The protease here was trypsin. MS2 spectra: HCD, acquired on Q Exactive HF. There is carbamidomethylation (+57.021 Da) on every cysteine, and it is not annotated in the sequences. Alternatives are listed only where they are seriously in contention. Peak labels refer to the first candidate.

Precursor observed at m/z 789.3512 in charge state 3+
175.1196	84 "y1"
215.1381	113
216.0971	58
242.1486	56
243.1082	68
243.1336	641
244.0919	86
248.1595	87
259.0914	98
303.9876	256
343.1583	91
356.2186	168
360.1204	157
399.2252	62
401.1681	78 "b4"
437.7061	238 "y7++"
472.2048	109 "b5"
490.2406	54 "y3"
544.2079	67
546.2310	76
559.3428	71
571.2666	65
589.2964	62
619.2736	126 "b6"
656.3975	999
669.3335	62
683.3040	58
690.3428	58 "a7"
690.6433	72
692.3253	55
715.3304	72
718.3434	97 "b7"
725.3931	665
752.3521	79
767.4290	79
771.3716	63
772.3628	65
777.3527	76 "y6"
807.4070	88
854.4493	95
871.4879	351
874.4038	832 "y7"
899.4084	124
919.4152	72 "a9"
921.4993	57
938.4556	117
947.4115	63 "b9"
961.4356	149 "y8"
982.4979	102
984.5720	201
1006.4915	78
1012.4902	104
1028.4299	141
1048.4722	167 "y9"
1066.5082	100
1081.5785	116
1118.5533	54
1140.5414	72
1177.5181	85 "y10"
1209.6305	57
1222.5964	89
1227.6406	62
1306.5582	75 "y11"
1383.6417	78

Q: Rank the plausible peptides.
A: AAEEAFVNDIEESSPGTEWER
Estimated confidence: 99%

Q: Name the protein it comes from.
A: Clathrin light chain A (CLTA, P04973), residues 188 to 208.

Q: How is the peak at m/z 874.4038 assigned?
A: That peak, m/z 874.4038, is y7: the last 7 residues (PGTEWER), charge 1+.

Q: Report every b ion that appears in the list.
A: b4, b5, b6, b7 and b9.